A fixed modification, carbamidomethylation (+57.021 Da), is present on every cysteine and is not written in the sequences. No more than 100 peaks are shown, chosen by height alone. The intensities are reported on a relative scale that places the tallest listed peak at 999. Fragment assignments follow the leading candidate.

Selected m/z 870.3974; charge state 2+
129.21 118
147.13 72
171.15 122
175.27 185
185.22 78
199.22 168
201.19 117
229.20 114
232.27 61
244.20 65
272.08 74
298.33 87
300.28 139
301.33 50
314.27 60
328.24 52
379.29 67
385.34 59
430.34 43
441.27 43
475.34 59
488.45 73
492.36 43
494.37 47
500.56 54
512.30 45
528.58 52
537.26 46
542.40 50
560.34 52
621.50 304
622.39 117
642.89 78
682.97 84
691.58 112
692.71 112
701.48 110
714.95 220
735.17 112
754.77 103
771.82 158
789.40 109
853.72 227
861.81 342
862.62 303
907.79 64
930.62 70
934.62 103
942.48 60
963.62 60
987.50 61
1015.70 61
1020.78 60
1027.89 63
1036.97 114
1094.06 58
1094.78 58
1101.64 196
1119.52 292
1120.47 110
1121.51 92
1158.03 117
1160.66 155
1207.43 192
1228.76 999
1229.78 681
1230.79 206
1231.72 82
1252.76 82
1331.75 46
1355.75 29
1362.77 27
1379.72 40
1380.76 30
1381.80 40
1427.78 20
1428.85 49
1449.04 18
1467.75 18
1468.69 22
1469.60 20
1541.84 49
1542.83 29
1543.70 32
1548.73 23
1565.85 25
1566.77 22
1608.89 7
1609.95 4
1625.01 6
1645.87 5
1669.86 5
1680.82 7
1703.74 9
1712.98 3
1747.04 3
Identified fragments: y1 +R = 175.27, y5 = 621.50, y8 +PTD = 934.62, y9 +C = 1094.78, y11 +SA = 1252.76, y12 +E = 1381.80, y12^2+ = 691.58, y13 +C = 1541.84, y13^2+ = 771.82, b1 +[+42.0106]-R = 199.22, b3 +CE = 488.45, b9 = 1119.52, b11 +FL = 1379.72, b13 +SV = 1565.85, b6-NH3 = 789.40, b8-NH3 = 987.50, b9-H2O = 1101.64, b11-NH3 = 1362.77, b13-NH3 = 1548.73, a1 = 171.15, precursor-H2O^2+ = 861.81, y5 13C = 622.39, b9 13C = 1120.47, b11 13C = 1380.76, y13 13C = 1542.83, b13 13C = 1566.77
Best match: [+42.0106]-RCESACPTDFLSVR, high, 85%
Molecular formula: C71H114N22O25S2
Cleavages seen: 8 of 13
Observed mass: 1738.780 Da
Residues whose order the peaks leave open: S4-A5, P7-D9, F10-L11, S12-V13

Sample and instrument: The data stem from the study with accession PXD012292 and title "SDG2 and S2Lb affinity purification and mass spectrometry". The sample was prepared from Arabidopsis thaliana. Conditions of this sample: material: seedlings; time: 10 days old. Protein digestion was performed with trypsin. Measurements were performed with Orbitrap Fusion as the instrument. Fragments were measured at unit resolution, so match them within 0.5 m/z.